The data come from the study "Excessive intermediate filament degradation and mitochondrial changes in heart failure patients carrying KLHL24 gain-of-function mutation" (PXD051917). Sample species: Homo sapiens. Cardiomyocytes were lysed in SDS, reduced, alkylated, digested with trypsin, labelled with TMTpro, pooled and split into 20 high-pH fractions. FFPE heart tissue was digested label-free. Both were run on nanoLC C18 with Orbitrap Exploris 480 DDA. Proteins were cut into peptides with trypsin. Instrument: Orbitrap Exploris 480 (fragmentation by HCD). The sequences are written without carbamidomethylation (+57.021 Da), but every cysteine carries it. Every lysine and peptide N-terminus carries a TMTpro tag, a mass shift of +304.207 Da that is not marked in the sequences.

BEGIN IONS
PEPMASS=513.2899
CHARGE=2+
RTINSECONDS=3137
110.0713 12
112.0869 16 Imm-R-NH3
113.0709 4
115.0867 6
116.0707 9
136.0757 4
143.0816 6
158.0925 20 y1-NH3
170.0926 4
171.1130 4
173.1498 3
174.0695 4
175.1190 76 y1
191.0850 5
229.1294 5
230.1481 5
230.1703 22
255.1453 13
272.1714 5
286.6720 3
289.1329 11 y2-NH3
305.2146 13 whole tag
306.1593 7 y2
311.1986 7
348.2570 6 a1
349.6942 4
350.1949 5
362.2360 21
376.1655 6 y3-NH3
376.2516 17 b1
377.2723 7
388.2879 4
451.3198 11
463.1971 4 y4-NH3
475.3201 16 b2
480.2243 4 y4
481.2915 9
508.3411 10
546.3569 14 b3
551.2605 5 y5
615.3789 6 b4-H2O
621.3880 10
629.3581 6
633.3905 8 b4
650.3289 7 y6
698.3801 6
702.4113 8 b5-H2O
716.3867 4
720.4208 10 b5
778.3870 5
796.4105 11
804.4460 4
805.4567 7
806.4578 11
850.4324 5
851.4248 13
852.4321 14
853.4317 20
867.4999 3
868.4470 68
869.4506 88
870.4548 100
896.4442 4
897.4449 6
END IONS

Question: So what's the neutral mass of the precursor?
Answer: First m/z − 1.00728, then × 2: 1024.565 Da.

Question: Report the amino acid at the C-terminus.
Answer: That is arginine (R).

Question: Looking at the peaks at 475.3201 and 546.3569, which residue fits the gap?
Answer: Observed 71.0368, residue mass 71.0371, matched to alanine (A).

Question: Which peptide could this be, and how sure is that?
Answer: AVASSMR [very strong, 99%]